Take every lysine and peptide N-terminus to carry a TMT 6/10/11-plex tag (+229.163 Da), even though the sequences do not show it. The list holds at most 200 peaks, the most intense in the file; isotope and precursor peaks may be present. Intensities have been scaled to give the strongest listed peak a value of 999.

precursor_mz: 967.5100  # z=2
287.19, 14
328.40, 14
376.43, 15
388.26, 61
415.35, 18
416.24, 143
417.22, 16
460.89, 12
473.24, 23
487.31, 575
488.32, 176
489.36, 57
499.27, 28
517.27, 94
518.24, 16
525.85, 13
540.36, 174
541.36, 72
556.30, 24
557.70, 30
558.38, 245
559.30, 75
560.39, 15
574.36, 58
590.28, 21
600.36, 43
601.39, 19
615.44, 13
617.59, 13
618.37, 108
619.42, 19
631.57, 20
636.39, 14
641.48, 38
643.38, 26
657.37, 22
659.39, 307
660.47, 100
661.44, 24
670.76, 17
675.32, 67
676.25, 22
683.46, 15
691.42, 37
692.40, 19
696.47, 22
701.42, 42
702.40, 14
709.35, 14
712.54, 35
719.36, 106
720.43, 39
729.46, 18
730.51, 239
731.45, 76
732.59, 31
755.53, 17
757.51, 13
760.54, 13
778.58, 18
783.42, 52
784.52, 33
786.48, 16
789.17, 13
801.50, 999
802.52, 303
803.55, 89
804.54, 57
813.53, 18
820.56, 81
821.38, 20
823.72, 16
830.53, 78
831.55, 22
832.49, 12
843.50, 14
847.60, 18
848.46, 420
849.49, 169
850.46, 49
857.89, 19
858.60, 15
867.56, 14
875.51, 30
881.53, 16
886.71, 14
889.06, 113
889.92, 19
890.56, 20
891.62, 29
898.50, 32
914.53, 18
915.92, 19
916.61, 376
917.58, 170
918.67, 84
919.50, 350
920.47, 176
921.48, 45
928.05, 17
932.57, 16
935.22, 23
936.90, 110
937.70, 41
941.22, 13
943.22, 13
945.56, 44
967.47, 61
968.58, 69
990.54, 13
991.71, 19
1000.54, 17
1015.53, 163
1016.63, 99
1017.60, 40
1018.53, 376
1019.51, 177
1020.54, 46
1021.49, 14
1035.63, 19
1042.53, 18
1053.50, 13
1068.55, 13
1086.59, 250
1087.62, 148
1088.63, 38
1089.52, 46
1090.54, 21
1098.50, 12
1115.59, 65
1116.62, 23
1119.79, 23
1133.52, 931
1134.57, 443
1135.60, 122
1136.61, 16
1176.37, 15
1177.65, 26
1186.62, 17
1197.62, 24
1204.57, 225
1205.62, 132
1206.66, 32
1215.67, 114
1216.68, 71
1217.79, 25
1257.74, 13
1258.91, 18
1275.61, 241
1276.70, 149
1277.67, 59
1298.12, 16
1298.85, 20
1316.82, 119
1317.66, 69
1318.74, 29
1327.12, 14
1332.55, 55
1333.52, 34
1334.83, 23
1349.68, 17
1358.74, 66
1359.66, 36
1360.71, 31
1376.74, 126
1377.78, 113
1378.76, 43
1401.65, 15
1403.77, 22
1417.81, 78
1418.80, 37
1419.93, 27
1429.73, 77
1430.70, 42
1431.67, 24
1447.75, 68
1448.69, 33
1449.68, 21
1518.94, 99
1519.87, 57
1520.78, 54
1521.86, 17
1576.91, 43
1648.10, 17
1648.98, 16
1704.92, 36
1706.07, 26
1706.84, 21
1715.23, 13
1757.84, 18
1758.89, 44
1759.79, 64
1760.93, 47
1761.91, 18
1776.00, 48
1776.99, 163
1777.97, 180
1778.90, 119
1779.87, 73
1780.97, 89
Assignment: GETTTEAVDAATAE[Dehydrated]K
Conf.: strong
Competing matches: none
Calculated monoisotopic mass: 1933.0046 Da
Precursor mass error: +0.4 ppm
Backbone bonds with an ion: 12 of 14
Source protein: Immunoglobulin G-binding protein G (spg, P06654)
Location: 240-254
Protein's organism: Streptococcus sp.
Fragment annotation: y2 487.31, y3 558.38, y4 659.39, y5 730.51, y6 801.50, y7 916.61, y8 1015.53, y9 1086.59, y10 1215.67, y11 1316.82, y12 1417.81, y13 1518.94, b2 416.24, b3 517.27, b4 618.37, b5 719.36, b6 848.46, b7 919.50, b8 1018.53, b9 1133.52, b10 1204.57, b11 1275.61, b12 1376.74, b13 1447.75, y3-H2O 540.36, y4-H2O 641.48, y6-H2O 783.42, y7-H2O 898.50, y10-H2O 1197.62, b3-H2O 499.27, b4-H2O 600.36, b5-H2O 701.42, b9-H2O 1115.59, b12-H2O 1358.74, b13-H2O 1429.73, a2 388.26, a4 590.28, a5 691.42, b2 13C 417.22, y2 13C 488.32, b3 13C 518.24, y3 13C 559.30, b4-H2O 13C 601.39, b4 13C 619.42, y4 13C 660.47, b5-H2O 13C 702.40, b5 13C 720.43, y5 13C 731.45, y6 13C 802.52, b6 13C 849.49, y7 13C 917.58, b7 13C 920.47, y8 13C 1016.63, b8 13C 1019.51, y9 13C 1087.62, b9-H2O 13C 1116.62, b9 13C 1134.57, b10 13C 1205.62, y10 13C 1216.68, b11 13C 1276.70, y11 13C 1317.66, b12-H2O 13C 1359.66, b12 13C 1377.78, y12 13C 1418.80, b13-H2O 13C 1430.70, b13 13C 1448.69, y13 13C 1519.87

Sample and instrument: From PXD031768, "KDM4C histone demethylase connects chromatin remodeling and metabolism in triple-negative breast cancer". Source organism: Homo sapiens. Digestion of the proteins employed trypsin. The spectra come from LTQ Orbitrap Velos, and fragmentation was by CID. Expect fragment mass errors of up to 0.5 m/z.